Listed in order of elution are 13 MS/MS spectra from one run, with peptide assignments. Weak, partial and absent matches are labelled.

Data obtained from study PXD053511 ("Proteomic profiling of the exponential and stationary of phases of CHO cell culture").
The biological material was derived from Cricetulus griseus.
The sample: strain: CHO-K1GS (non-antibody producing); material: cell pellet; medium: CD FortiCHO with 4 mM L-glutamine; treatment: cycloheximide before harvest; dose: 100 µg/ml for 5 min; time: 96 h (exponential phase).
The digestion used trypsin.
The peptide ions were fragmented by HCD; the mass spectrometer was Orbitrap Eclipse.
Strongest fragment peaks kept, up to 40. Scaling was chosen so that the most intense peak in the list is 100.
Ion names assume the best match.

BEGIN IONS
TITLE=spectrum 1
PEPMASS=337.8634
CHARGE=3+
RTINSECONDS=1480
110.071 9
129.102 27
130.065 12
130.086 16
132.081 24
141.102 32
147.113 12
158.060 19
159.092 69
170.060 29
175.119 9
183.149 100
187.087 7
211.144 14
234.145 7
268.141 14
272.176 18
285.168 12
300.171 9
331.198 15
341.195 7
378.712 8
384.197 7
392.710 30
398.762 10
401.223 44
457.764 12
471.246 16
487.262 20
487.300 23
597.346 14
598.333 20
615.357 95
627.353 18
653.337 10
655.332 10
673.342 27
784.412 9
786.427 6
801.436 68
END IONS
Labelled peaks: nothing assigned
Possible identities: not identified

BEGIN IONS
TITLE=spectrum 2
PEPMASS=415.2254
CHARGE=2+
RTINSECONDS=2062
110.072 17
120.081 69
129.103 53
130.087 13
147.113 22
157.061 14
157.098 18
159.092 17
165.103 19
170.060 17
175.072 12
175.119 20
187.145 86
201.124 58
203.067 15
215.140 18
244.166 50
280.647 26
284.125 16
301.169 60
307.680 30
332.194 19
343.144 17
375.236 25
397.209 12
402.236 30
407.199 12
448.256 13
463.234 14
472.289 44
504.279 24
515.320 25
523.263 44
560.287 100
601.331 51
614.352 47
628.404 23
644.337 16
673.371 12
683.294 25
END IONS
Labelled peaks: y1-H2O 129.103, y1-NH3 130.087, y1 147.113, y2 244.166, y4 402.236
Possible identities:
#1 KPSDSAPK: 60%
#2 DLPETVR: 10%
The evidence is split between these peptides.

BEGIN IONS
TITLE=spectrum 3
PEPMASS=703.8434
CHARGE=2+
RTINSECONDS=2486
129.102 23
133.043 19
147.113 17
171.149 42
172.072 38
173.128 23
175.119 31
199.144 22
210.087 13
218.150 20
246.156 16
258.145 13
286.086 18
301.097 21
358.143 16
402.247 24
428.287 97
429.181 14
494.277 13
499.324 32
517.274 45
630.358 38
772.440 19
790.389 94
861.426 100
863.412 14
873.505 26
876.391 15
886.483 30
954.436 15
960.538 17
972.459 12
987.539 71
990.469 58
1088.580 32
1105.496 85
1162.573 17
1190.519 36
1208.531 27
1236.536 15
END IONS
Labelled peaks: imm(C(cam)) 133.043, a2 171.149, y1 175.119, b2 199.144, y2 246.156, y9-H2O 1190.519, y9 1208.531
Possible identities:
#1 VVM(ox)PC(cam)SWWVAR: 30%

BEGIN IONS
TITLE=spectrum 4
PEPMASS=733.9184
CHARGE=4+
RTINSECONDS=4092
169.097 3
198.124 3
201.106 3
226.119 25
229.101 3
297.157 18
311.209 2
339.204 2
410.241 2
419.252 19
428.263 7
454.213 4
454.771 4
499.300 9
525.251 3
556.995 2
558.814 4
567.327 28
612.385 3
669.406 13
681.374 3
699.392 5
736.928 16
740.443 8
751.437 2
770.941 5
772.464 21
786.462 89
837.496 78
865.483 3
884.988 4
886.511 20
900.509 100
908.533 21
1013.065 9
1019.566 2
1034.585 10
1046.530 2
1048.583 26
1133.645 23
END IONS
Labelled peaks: nothing assigned
Possible identities: not identified

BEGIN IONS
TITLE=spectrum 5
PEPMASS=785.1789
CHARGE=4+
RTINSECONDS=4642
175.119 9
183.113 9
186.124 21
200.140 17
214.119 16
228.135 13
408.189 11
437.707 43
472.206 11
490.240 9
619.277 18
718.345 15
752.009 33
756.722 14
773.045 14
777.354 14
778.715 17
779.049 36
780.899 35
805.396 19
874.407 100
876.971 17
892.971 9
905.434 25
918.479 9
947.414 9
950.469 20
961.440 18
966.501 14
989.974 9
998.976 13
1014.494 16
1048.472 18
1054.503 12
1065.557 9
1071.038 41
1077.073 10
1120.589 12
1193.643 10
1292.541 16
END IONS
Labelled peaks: nothing assigned
Possible identities: no confident match

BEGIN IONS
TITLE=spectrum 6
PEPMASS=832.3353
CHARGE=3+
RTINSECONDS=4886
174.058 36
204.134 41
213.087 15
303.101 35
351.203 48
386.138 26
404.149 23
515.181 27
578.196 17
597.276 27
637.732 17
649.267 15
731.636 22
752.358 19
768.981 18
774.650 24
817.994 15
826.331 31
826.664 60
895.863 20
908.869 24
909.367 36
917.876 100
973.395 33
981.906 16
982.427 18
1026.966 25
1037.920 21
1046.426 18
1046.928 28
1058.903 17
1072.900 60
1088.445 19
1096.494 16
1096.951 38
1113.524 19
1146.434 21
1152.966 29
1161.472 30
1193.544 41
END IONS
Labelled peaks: nothing assigned
Possible identities: unknown

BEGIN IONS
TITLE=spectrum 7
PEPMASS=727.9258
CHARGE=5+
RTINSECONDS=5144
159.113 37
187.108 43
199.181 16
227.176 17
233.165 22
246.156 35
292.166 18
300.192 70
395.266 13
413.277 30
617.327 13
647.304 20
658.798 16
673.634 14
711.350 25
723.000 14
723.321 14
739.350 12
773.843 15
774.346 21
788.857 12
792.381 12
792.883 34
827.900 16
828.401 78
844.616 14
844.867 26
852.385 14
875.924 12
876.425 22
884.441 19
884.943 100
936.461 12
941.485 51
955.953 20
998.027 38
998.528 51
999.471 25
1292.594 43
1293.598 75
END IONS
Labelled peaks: nothing assigned
Possible identities: unknown

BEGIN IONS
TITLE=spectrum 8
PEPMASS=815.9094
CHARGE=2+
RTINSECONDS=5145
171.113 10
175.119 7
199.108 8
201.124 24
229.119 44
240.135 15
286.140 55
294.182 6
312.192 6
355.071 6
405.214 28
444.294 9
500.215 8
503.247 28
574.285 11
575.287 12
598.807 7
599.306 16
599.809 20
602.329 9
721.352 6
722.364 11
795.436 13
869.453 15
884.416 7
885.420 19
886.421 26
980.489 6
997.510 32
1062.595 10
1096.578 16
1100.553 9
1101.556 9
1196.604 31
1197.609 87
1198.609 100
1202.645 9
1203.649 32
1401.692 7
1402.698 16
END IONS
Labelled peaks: nothing assigned
Possible identities: unidentified

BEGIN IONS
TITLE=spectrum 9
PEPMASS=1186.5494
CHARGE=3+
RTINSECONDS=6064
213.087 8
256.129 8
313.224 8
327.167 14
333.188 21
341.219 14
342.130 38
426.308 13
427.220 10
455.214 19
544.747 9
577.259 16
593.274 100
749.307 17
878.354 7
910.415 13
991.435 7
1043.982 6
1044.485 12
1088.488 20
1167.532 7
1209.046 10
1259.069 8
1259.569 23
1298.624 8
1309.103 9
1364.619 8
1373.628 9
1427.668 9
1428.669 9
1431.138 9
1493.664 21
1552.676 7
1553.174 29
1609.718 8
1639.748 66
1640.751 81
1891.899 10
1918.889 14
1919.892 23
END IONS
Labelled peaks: nothing assigned
Possible identities: unassigned

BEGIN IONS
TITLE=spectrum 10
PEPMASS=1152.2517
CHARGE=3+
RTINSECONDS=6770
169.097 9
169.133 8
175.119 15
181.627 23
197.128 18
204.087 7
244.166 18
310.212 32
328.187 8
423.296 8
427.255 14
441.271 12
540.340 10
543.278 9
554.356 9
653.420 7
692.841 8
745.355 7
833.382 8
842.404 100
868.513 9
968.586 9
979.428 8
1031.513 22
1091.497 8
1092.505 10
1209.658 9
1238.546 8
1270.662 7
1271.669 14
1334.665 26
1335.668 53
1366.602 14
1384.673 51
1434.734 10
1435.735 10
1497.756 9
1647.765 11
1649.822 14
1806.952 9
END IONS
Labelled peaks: nothing assigned
Possible identities: unidentified
Seems to contain ions of: SGSVQTC(cam)IFEEQPALPVLLPTSSGLPPGWEEK, 3+, precursor 1151.92. Ions: y6 745.355, b8 833.382, y7 842.404, b12 1366.602, y13 1384.673, y14 1497.756, b15 1647.765, y17 1806.952

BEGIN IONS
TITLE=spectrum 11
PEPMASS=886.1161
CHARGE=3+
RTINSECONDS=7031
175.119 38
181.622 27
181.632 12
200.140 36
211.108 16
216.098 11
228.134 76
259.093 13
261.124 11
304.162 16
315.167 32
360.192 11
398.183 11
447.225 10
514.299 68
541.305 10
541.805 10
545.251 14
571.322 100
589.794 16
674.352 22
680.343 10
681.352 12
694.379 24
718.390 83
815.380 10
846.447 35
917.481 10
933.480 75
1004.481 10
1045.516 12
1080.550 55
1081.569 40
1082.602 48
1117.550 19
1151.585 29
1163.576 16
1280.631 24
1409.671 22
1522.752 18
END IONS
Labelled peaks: nothing assigned
Possible identities: unassigned

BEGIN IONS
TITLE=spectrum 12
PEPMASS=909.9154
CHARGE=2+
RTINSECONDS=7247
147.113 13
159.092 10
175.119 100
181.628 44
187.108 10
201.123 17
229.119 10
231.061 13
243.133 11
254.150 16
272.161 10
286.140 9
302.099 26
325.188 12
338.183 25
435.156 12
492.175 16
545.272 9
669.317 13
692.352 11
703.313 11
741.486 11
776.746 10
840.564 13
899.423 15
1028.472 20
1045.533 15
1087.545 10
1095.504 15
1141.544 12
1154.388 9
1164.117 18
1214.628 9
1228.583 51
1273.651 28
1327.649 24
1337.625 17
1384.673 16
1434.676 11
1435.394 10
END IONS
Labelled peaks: nothing assigned
Possible identities: no peptide assigned

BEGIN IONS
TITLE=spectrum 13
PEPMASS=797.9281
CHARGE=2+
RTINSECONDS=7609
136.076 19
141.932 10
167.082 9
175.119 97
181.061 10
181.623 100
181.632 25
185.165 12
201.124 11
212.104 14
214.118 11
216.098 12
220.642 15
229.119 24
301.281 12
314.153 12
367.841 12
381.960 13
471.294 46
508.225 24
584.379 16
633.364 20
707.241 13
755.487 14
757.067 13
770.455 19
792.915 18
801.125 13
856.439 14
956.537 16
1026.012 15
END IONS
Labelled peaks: nothing assigned
Possible identities: no confident match